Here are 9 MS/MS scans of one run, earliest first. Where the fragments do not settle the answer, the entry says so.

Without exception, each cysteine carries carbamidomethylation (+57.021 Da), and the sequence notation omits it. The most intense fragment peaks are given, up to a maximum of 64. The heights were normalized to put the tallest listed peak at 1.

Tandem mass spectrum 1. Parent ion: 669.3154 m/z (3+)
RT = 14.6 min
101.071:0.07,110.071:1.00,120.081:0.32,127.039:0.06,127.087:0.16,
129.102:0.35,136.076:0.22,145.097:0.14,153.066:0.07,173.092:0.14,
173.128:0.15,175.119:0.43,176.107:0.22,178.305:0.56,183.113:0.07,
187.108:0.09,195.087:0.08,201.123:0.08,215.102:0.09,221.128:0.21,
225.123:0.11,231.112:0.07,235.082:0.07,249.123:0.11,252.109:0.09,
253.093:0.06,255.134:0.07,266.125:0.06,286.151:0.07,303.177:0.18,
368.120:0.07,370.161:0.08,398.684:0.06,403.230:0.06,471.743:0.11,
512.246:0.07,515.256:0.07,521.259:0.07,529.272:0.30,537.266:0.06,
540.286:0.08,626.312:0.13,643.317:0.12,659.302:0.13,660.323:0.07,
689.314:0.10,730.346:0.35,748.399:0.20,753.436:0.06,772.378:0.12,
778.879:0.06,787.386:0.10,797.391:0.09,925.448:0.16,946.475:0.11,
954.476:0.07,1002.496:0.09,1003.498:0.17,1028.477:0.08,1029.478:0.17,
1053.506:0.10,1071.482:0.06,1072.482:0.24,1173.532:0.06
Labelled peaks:
101.071 → imm(Q)
110.071 → imm(H)
145.097 → a2
173.092 → b2
175.119 → y1
286.151 → y2-H2O
368.120 → internal-DDH
403.230 → y3
540.286 → y4
797.391 → y6
925.448 → y7
1053.506 → y8
1173.532 → y9-NH3
Best match: ATVDVVDDHQQEQHVER picked at isotope +1
Match probability: 85%
Also possible: n/a

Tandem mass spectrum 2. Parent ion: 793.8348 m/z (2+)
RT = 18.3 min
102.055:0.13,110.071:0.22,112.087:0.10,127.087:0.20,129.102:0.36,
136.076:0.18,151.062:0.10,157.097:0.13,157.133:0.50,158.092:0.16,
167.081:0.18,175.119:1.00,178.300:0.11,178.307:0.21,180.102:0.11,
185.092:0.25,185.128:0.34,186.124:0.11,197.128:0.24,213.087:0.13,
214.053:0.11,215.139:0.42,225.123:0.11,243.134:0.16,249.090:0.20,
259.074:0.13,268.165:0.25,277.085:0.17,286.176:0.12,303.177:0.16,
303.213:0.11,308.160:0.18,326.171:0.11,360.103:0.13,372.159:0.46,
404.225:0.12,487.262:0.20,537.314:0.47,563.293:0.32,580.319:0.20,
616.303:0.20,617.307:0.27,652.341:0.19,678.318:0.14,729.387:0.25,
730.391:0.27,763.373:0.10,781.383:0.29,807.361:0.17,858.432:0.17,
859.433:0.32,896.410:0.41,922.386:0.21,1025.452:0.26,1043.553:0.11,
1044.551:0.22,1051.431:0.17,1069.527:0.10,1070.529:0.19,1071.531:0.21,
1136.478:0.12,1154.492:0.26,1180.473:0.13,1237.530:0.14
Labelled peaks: no ion series assigned
Best match: unassigned

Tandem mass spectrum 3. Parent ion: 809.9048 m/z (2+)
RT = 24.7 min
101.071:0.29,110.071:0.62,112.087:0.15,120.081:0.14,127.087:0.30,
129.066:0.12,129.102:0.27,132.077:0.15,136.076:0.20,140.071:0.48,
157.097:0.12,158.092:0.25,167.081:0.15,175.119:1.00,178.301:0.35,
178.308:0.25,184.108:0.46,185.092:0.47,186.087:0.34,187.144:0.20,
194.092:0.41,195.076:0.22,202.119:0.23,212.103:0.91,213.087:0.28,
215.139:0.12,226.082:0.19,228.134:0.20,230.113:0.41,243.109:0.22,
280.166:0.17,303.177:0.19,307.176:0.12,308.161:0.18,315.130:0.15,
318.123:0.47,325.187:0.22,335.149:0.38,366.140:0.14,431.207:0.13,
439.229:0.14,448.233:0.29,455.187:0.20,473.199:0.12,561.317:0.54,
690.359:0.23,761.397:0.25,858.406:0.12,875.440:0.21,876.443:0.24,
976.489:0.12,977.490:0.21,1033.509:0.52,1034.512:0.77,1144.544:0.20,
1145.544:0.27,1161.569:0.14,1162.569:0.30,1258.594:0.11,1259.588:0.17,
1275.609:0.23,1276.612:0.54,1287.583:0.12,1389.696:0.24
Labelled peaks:
101.071 → a1
112.087 → imm(R-NH3)
158.092 → y1-NH3
175.119 → y1
186.087 → internal-QG
187.144 → internal-TI-CO
202.119 → a2
212.103 → b2-H2O
213.087 → b2-NH3
215.139 → internal-TI
228.134 → internal-IN
230.113 → b2
243.109 → internal-NQ
315.130 → internal-NAE
318.123 → y2-NH3
325.187 → b3-H2O
335.149 → y2
431.207 → y3-NH3
439.229 → b4-H2O
448.233 → y3
561.317 → y4
690.359 → y5
761.397 → y6
858.406 → y7-NH3
875.440 → y7
876.443 → y7 iso1
976.489 → y8
977.490 → y8 iso1
1033.509 → y9
1034.512 → y9 iso1
1144.544 → y10-NH3
1145.544 → y10-NH3 iso1
1161.569 → y10
1162.569 → y10 iso1
1258.594 → y11-NH3
1259.588 → y11-NH3 iso1
1275.609 → y11
1276.612 → y11 iso1
Best match: QTINQGTNAELLCR picked at isotope +1
Match probability: 99%
Also possible: n/a

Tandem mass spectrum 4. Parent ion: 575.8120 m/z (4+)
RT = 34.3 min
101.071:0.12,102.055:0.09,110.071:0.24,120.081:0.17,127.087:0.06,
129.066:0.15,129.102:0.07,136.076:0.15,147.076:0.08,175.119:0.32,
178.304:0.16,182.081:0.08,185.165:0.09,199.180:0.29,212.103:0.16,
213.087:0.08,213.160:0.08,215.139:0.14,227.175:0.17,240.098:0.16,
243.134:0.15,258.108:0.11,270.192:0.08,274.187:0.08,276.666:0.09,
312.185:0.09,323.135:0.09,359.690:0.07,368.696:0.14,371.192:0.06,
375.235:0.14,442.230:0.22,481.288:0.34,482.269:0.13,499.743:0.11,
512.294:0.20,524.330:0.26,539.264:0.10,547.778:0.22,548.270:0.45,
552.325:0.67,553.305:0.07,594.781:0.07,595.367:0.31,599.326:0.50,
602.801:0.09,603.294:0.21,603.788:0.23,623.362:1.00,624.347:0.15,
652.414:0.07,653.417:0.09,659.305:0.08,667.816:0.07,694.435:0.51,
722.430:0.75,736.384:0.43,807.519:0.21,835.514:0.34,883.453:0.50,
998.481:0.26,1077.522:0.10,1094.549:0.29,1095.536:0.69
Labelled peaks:
101.071 → imm(Q)
102.055 → imm(E)
110.071 → imm(H)
120.081 → imm(F)
127.087 → b2-NH3^2
175.119 → y1
185.165 → internal-VL-CO
199.180 → internal-LL-CO
212.103 → internal-PN
213.087 → internal-PN[Deamidated]
213.160 → internal-VL
215.139 → internal-LE-CO
227.175 → internal-LL
240.098 → internal-EQ-H2O
243.134 → internal-LE
258.108 → internal-EQ
270.192 → b2
274.187 → y2
276.666 → b5^2
312.185 → b6^2
359.690 → y6-H2O^2
368.696 → y6^2
371.192 → internal-LEQ
375.235 → y3
442.230 → y7^2
481.288 → b4
499.743 → y8^2
512.294 → y4
524.330 → a5
539.264 → y9-H2O^2
548.270 → y9^2
552.325 → b5
595.367 → a6
599.326 → y5
603.294 → y10-H2O^2
603.788 → y10-NH3^2
623.362 → b6
667.816 → y11-H2O^2
694.435 → a7
722.430 → b7
736.384 → y6
807.519 → a8
835.514 → b8
883.453 → y7
998.481 → y8
1077.522 → y9-H2O
1095.536 → y9
Best match: RIPNAAVLLEQPN[Deamidated]FHSHTVR
Match probability: 99%
Also possible: n/a

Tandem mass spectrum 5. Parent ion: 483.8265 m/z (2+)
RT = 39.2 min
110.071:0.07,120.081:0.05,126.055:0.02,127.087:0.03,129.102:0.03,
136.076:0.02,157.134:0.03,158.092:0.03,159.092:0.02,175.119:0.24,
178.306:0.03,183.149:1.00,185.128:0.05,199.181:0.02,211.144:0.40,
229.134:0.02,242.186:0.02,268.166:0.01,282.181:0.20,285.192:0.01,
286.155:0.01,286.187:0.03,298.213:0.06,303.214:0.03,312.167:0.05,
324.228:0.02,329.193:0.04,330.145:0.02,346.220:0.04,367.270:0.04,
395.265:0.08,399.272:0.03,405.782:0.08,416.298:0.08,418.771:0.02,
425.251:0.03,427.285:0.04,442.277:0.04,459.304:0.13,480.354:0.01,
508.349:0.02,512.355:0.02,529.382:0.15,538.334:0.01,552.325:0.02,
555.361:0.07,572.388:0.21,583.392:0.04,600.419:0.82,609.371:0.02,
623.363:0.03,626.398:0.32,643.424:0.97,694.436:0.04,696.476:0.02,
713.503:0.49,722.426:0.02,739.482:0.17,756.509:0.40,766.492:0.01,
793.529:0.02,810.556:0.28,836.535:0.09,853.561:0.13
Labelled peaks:
157.134 → internal-IA-CO
158.092 → y1-NH3
175.119 → y1
183.149 → a2
185.128 → internal-IA
211.144 → b2
282.181 → internal-PIA
285.192 → internal-LK[Carbamyl]
298.213 → internal-IAL
324.228 → b3
329.193 → y2-NH3
346.220 → y2
367.270 → a4
395.265 → b4
418.771 → y7-NH3^2
427.285 → y7^2
442.277 → y3-NH3
459.304 → y3
480.354 → a5
508.349 → b5
555.361 → y4-NH3
572.388 → y4
626.398 → y5-NH3
643.424 → y5
739.482 → y6-NH3
756.509 → y6
836.535 → y7-NH3
853.561 → y7
Best match: IPIALLK[Carbamyl]R
Match probability: 90%
Also possible: n/a

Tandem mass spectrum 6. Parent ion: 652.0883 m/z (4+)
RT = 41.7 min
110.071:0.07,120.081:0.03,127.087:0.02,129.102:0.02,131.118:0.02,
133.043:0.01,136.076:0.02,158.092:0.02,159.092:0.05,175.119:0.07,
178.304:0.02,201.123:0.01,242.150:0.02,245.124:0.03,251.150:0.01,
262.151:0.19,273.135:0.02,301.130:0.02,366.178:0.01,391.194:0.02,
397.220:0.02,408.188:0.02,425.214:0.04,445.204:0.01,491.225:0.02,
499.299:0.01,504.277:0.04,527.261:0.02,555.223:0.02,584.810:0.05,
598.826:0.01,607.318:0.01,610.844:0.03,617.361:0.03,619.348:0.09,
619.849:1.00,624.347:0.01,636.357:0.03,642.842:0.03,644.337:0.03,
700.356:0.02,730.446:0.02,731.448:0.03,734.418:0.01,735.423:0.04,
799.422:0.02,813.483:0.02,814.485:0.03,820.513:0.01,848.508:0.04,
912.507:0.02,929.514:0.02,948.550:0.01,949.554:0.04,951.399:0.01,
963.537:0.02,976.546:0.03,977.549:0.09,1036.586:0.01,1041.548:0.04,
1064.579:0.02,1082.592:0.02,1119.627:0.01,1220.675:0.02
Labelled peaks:
110.071 → imm(H)
133.043 → imm(C(cam))
158.092 → y1-NH3
175.119 → y1
242.150 → b2
499.299 → y4-CH4SO
607.318 → b5
610.844 → y11-CH4SO^2
636.357 → y5-CH4SO
642.842 → y11^2
700.356 → y5
735.423 → y6-CH4SO
799.422 → y6
848.508 → y7-CH4SO
912.507 → y7
963.537 → y8-CH4SO
1119.627 → y10-CH4SO
1220.675 → y11-CH4SO
Best match: LQVEHPITECITGVDLVHQM[Oxidation]IR picked at isotope +1
Match probability: 90%
Also possible: n/a

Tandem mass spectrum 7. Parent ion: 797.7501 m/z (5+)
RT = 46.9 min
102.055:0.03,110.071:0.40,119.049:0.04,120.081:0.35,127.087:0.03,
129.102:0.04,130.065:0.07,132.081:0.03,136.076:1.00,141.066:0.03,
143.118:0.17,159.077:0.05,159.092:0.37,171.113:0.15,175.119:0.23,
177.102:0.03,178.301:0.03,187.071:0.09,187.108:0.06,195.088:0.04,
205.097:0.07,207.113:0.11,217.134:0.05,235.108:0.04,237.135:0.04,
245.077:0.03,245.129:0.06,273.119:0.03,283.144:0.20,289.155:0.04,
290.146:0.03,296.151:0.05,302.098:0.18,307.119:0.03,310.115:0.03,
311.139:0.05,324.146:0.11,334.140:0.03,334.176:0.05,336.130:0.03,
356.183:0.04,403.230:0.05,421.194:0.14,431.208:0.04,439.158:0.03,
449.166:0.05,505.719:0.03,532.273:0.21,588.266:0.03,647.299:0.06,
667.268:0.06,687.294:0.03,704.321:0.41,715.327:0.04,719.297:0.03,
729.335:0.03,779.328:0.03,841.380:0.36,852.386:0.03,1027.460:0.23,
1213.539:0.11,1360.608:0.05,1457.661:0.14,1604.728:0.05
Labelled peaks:
102.055 → imm(E)
110.071 → imm(H)
120.081 → imm(F)
136.076 → imm(Y)
143.118 → a2
159.077 → internal-GE-CO
159.092 → imm(W)
171.113 → b2
175.119 → y1
177.102 → internal-FG-CO
187.071 → internal-GE
195.088 → internal-HG
205.097 → internal-FG
207.113 → internal-AY-CO
217.134 → internal-FP-CO
235.108 → internal-AY
237.135 → internal-HV
245.077 → internal-ED
245.129 → internal-FP
273.119 → y2-NH3
283.144 → internal-YF-CO
290.146 → y2
296.151 → internal-HW-CO
302.098 → internal-GED
310.115 → internal-HGD
311.139 → internal-YF
324.146 → internal-HW
334.140 → internal-FGE
334.176 → b3
403.230 → y3
421.194 → y7^2
431.208 → internal-PFW
439.158 → internal-HGDE
449.166 → internal-FGED
505.719 → y8-NH3^2
532.273 → y4
647.299 → y5
687.294 → y6-NH3
704.321 → y6
729.335 → y11^2
841.380 → y7
1027.460 → y8
1213.539 → y9
1360.608 → y10
1457.661 → y11
1604.728 → y12
Best match: VAYFGEDIGMNSHHVHWHM[Oxidation]DFPFWWHGDEIDR picked at isotope +1
Match probability: 45%
Also possible: VAYFGEDIGM[Oxidation]NSHHVHWHMDFPFWWHGDEIDR picked at isotope +1, 40%
These differ only in where the modification sits.

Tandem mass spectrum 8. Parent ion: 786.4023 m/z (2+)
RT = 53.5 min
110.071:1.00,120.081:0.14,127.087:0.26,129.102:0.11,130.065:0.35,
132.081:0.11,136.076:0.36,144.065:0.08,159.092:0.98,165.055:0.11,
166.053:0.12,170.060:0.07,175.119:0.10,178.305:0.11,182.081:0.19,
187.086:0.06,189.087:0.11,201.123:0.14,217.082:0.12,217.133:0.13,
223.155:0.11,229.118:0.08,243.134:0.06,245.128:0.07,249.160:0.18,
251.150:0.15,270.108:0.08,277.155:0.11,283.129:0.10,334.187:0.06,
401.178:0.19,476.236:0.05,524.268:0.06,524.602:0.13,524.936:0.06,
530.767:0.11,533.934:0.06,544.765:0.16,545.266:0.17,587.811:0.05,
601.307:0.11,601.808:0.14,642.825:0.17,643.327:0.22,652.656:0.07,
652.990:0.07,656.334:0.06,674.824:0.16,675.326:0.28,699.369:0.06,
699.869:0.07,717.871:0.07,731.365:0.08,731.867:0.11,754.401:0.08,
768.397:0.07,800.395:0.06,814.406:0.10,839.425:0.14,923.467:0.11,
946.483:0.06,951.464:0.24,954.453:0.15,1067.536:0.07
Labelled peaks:
120.081 → imm(F)
136.076 → imm(Y)
175.119 → y1
249.160 → a2
277.155 → b2
839.425 → y7
954.453 → y8
1067.536 → y9
Best match: LYVEIN[Deamidated]SETSFLR
Match probability: 75%
Also possible: n/a

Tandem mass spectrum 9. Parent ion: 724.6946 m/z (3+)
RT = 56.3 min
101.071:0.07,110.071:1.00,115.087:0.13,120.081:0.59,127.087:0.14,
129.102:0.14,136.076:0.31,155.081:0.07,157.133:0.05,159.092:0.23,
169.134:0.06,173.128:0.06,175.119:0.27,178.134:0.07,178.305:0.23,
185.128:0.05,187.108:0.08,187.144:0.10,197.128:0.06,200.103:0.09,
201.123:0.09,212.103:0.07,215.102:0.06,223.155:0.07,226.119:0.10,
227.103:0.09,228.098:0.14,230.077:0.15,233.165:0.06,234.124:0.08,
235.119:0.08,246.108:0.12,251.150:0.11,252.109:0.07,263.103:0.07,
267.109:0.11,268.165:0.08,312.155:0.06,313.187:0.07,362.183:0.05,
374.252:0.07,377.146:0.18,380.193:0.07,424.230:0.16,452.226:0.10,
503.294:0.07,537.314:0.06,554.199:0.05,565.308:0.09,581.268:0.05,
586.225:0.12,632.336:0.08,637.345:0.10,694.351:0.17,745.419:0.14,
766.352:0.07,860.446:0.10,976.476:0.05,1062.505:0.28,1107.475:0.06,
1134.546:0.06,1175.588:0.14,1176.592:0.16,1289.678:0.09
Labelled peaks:
120.081 → imm(F)
175.119 → y1
228.098 → b3-H2O
246.108 → b3
374.252 → y3
377.146 → internal-FDN
503.294 → y4
632.336 → y5
745.419 → y6
860.446 → y7
1062.505 → y9
1175.588 → y10
1176.592 → y10 iso1
Best match: SGTIFDNFLISDDIEEAKR picked at isotope +2
Match probability: 99%
Also possible: n/a

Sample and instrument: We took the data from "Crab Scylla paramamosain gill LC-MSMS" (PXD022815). Taxonomy: Scylla paramamosain. enzyme=trypsin. Data were collected with HCD fragmentation on Orbitrap Fusion Lumos.